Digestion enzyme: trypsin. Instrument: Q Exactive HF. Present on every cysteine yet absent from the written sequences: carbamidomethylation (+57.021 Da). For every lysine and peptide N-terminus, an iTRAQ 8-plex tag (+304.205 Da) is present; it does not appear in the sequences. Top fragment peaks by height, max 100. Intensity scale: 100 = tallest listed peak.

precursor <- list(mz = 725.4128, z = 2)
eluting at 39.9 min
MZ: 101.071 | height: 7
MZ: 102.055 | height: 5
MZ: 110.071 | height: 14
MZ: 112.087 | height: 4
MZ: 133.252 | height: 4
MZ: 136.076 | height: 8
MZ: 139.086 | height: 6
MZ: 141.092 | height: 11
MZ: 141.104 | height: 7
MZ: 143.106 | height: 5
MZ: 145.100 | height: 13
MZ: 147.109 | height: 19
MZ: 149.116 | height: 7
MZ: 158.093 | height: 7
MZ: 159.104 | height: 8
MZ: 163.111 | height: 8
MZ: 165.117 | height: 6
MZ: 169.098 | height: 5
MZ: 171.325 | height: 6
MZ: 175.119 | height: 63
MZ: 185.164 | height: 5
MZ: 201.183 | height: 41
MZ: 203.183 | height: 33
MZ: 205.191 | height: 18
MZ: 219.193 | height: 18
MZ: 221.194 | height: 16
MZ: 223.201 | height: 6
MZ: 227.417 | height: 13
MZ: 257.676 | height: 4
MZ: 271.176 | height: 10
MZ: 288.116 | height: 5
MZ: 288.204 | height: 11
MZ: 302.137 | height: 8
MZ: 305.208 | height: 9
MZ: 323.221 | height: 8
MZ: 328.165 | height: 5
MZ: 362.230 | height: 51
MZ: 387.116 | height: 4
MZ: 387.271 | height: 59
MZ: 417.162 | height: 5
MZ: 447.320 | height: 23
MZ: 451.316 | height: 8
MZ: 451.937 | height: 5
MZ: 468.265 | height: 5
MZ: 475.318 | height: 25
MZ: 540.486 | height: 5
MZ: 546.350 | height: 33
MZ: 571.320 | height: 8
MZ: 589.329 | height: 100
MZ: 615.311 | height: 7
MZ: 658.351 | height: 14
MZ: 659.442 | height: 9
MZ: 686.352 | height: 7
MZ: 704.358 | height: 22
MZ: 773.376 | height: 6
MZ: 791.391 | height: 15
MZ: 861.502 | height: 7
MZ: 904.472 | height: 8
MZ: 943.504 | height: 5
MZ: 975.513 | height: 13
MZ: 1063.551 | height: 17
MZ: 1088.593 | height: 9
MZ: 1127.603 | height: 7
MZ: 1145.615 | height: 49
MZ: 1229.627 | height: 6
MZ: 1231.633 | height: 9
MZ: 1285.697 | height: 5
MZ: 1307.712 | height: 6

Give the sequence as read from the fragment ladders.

Neutral mass 1448.811 Da (precursor m/z 725.4128, 2+).

y ions, from the C-terminus, starting at water plus a proton (19.018):
y1 175.119: +156.101 = R
y2 288.204: +113.085 = L/I
y3 387.271: +99.067 = V
y5 589.329: +202.058 = a gap, perhaps A + M, or D + S
y6 704.358: +115.029 = perhaps D
y7 791.391: +87.033 = S
y8 904.472: +113.081 = L/I
y9 975.513: +71.041 = A
y10 1088.593: +113.080 = L/I
Interval from the last y ion to the full peptide (MH+): 361.23 = G with the terminal +304.21

b-ion ladder, read starting at the N-terminus, from a single proton (1.007):
b1 362.230: +361.223 = G with the terminal +304.21
b2 475.318: +113.088 = L/I
b3 546.350: +71.032 = A
b4 659.442: +113.092 = L/I
b6 861.502: +202.060 = a gap, perhaps A + M, or D + S
b8 1063.551: +202.049 = a gap, perhaps D + S
Between the last b ion and the whole peptide (MH+ - H2O): 368.26 = an unassigned stretch

These singly charged ions give only part of the sequence: GLALS<gap 115.029><gap 202.049>VLR. Leu and Ile weigh the same, so both are written L.

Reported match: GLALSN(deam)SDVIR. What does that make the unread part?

N(deam) weighs 115.027, for the gap of 115.029.
SD weighs 202.059, for the gap of 202.049.
The peptide's calculated mass is 1448.814 Da.

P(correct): 0.99
Peak identities: [(175.119, "y1"), (288.204, "y2"), (387.271, "y3"), (589.329, "y5"), (704.358, "y6"), (791.391, "y7"), (904.472, "y8"), (975.513, "y9"), (1088.593, "y10"), (362.230, "b1"), (475.318, "b2"), (546.350, "b3"), (659.442, "b4"), (861.502, "b6"), (1063.551, "b8"), (158.093, "y1-NH3"), (271.176, "y2-NH3"), (571.320, "y5-H2O"), (686.352, "y6-H2O"), (773.376, "y7-H2O"), (1145.615, "b9-NH3"), (447.320, "a2"), (302.137, "SDV internal"), (417.162, "N(deam)SDV internal"), (112.087, "Imm-R-NH3")]